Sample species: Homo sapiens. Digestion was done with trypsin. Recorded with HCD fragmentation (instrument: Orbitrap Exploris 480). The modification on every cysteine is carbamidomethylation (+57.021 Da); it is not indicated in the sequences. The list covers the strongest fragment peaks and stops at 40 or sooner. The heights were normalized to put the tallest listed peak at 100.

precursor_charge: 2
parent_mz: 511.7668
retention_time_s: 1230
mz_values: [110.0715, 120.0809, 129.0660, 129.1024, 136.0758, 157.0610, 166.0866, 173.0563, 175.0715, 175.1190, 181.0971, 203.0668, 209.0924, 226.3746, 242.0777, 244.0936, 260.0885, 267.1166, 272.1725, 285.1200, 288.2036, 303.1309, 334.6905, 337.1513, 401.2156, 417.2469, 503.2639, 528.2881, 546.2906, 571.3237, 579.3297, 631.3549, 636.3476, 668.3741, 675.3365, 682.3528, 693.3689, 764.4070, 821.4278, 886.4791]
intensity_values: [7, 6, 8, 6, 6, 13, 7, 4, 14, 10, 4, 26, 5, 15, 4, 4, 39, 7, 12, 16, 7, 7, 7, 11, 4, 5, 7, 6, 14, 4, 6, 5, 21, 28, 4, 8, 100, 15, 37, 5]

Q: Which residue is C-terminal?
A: R = arginine.

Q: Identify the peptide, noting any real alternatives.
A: EPQPGLEPR [secure]

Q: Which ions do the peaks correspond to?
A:
175.1190 → y1+
209.0924 → b2-H2O+
272.1725 → y2+
334.6905 → y6++
337.1513 → b3-H2O+
401.2156 → y3+
571.3237 → y5+
668.3741 → y6+